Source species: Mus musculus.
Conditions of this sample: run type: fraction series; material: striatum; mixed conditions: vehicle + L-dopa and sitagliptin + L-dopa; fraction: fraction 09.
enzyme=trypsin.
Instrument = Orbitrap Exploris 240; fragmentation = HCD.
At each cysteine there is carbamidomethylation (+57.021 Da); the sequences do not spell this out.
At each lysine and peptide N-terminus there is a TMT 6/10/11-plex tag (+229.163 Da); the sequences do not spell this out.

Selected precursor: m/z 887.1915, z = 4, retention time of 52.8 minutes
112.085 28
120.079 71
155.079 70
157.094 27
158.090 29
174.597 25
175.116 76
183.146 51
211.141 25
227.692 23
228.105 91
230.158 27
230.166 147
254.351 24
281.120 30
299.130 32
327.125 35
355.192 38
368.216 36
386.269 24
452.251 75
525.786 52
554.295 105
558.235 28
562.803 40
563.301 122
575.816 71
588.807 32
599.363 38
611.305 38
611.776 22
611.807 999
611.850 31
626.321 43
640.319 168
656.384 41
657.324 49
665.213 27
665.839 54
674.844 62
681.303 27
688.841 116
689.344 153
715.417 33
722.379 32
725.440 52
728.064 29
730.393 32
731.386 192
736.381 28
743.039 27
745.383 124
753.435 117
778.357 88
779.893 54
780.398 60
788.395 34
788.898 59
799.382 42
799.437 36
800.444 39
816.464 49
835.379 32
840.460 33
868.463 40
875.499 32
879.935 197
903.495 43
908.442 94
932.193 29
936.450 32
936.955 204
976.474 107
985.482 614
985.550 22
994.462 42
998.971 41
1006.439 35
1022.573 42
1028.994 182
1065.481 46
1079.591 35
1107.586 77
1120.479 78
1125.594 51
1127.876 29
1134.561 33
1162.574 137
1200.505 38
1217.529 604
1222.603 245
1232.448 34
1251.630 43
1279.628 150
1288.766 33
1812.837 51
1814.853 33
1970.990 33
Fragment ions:
175.116  y1 +R
681.303  y7
778.357  y8 +P
835.379  y9 +G
1006.439  y12 +GGG
1120.479  y14 +GG
1217.529  y15 +P
879.935  y18^2 +PSK
908.442  y19^2 +G
936.955  y20^2 +G
985.482  y21^2 +P
657.324  y21^3
1028.994  y22^2 +S
1162.574  y25^2 +GPL
386.269  b1 +R
715.417  b4 +ESL
816.464  b5 +T
903.495  b6 +S
452.251  b6^2
525.786  b7^2 +F
1107.586  b8 +G
554.295  b8^2
1222.603  b9 +N[Deamidated]
611.807  b9^2
1279.628  b10 +G
640.319  b10^2
688.841  b11^2 +P
745.383  b12^2 +L
788.898  b13^2 +S
158.090  y1-NH3
1200.505  y15-NH3
976.474  y21-H2O^2
799.437  b5-NH3
736.381  b12-H2O^2
779.893  b13-H2O^2
875.499  a6
1079.591  a8
1251.630  a10
155.079  int(GP)
183.146  int(PL-CO)
211.141  int(PL)
299.130  int(SPGG)
327.125  int(GN[Deamidated]GP)
355.192  int(GPLS)
599.363  int(GPSK)
753.435  int(PGGPSK)
112.085  imm R-NH3
120.079  imm F
230.166  intact tag
689.344  b11^2 isotope
780.398  b13-H2O^2 isotope
Assignment: RESLTSFGN[Deamidated]GPLSPGGPSKPGGGGGGPGSSSTSR (very high)
Mods: deamidation on N9; Monoisotopic mass: 3544.7912 Da; Error: -15.3 ppm; Share of listed intensity explained: 75%; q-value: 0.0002; Taxon: Mus musculus; Measured neutral mass: 3544.737 Da; Order not shown by the fragments: E2-L4, P17-K19, G28-S33